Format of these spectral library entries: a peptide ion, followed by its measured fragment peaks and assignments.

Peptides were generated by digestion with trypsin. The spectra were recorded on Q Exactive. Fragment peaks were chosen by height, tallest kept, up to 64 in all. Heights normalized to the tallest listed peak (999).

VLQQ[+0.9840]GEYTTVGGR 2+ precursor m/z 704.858
(1068.491 999) (y10);
(939.456 837) (y9);
(175.119 683) (y1);
(185.165 631) (a2);
(1079.539 581);
(753.390 506) (y7);
(129.102 485);
(210.026 417);
(136.076 404) (immonium Y);
(740.360 347);
(289.161 321) (y3);
(227.102 301);
(590.338 292);
(656.401 291);
(213.160 288) (b2);
(341.219 281) (b3);
(853.446 249);
(147.113 234);
(1179.526 233) (y11-NH3);
(1196.568 227) (y11);
(322.187 225);
(258.108 215) (int(QQ[+0.9840]));
(882.432 211) (y8);
(178.053 195);
(1039.478 183);
(242.149 176) (int(LQ));
(187.071 176) (int(Q[+0.9840]G));
(577.295 171);
(169.097 169);
(173.092 163);
(589.775 163) (y11-H2O++);
(120.080 161);
(640.378 153);
(489.280 151) (y5);
(254.150 148);
(183.076 140);
(315.177 140);
(451.233 136);
(141.102 132);
(155.082 127);
(199.108 126);
(232.141 124) (y2);
(143.118 122);
(1110.501 119);
(388.229 118) (y4);
(1050.490 114) (y10-H2O);
(201.088 113);
(340.181 112);
(171.113 108);
(130.086 108);
(173.128 107) (int(TV-CO));
(459.221 105);
(982.458 102);
(240.098 98);
(819.388 96) (b7);
(604.287 96);
(201.123 96) (int(TV));
(169.134 94);
(207.112 94);
(244.166 91);
(212.103 91);
(647.357 90);
(241.081 89);
(197.128 88)
Conf.: high, 99%